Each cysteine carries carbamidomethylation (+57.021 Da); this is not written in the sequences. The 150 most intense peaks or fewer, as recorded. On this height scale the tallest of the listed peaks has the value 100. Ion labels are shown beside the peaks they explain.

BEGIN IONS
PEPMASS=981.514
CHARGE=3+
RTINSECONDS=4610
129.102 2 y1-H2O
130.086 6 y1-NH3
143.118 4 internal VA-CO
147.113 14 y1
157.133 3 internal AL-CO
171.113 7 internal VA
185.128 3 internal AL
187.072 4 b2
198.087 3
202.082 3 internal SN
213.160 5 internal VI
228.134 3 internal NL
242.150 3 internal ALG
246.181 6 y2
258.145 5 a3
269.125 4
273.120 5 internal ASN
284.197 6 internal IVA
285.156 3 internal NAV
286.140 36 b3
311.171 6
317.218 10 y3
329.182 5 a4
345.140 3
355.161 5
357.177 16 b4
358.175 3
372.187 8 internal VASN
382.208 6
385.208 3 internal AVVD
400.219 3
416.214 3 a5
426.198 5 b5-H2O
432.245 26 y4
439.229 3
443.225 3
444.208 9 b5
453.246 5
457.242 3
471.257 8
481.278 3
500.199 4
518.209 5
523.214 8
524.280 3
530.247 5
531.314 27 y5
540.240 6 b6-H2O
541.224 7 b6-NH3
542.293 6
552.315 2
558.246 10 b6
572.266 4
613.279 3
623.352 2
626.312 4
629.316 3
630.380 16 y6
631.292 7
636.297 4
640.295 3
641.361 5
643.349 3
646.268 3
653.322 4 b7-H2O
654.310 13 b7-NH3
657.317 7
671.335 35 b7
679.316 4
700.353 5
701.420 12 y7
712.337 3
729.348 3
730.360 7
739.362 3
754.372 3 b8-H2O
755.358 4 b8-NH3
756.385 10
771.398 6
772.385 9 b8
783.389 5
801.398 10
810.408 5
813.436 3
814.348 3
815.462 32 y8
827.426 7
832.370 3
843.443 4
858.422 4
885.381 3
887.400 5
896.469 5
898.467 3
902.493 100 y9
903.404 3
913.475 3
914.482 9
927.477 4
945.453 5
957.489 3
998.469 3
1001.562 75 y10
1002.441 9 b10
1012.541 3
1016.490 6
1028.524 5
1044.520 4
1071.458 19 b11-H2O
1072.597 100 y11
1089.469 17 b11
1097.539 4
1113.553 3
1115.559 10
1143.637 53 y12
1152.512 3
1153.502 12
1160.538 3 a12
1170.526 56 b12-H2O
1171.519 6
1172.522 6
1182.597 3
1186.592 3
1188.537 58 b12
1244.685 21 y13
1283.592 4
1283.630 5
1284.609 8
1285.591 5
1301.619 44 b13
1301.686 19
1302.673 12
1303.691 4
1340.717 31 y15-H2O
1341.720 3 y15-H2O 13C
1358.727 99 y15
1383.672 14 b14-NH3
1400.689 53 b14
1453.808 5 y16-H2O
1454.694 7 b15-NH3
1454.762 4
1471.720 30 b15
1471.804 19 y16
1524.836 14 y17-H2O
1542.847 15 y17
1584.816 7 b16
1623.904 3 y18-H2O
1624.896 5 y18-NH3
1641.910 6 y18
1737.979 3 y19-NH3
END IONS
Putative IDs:
- ADVASNLTDDSVIVALGGTAAVSNAVVDAVK 99%
Modified residues: none
Formula: C125H212N34O47
Calculated mass: 2941.5244 Da
Intensity explained: 76%
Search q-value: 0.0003
Residues the ladder does not order: A1-D2

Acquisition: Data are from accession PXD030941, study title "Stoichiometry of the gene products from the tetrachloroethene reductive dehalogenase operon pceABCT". Protein cleavage by trypsin. Measured on Orbitrap Exploris 480.